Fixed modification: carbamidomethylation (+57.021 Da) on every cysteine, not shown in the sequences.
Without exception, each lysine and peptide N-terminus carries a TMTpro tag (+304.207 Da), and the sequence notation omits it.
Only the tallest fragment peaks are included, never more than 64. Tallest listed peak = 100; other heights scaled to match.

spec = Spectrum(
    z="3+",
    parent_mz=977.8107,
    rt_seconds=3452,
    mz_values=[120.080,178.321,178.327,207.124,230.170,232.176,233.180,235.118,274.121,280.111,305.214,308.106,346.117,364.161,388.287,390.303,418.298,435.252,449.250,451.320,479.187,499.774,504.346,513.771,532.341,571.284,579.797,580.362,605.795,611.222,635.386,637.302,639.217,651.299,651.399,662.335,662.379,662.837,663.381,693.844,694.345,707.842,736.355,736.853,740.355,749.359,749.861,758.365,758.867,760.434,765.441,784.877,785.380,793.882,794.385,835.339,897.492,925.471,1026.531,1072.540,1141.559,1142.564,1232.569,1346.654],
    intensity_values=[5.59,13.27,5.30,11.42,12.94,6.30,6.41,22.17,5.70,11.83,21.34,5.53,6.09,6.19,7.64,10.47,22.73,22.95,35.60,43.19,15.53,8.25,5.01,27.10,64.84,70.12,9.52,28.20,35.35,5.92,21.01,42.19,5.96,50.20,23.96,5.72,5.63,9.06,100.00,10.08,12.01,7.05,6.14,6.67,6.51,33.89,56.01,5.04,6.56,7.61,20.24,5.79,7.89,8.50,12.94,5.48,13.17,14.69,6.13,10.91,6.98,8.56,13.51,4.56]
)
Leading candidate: INMPHEDCITALCFCNAEK [99%]
Mods: only the fixed ones
Formula: C112[13C]14H201N29[15N]4O38S4
Calculated mass: 2930.4044 Da
Precursor error: +2.0 ppm
Intensity explained: 78%
Cleavages seen: 18 of 18
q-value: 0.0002
Protein: WD repeat-containing protein 75 (WDR75, Q8IWA0)
Measured neutral mass: 2930.410 Da
Residues whose order the peaks leave open: none
Peak assignments: b3 at 663.381, b7 2+ at 571.284, b2 at 532.341, b10-H2O 2+ M+1 at 749.861, b8 2+ at 651.299, y1 at 451.320, b5 2+ at 449.250, b10-H2O 2+ at 749.359, y2 at 580.362, b6 2+ at 513.771, y3 at 651.399, b1 at 418.298, int. PH at 235.118, whole tag at 305.214, a3 at 635.386, y4 at 765.441, int. PHED at 479.187, y5 at 925.471, y7 at 1232.569, b5 at 897.492, b11 2+ M+1 at 794.385, int. CF-CO at 280.111, int. PH-CO at 207.124, y6 at 1072.540, a1 at 390.303, b7 M+1 at 1142.564, b11 2+ at 793.882, b11-H2O 2+ M+1 at 785.380, b4 at 760.434, b9 2+ at 707.842, b7 at 1141.559, b10 2+ M+1 at 758.867, int. PHE at 364.161, b6 at 1026.531, int. CNA at 346.117, int. PHEDC at 639.217, b11-H2O 2+ at 784.877, int. CI at 274.121, imm. F at 120.080, int. CF at 308.106, b10 2+ at 758.365, a2 at 504.346

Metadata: The sample is from Homo sapiens. The sample: strain: SK-N-BE(2)C; material: cells; medium: DMEM with 10% fetal bovine serum; mixed conditions: Regorafenib vs DMSO vehicle, DHODH shRNA knockdown vs LacZ control; fraction: fraction 7. Proteolytic enzyme: trypsin. Fragmentation was carried out by HCD, with Orbitrap Fusion Lumos as the instrument.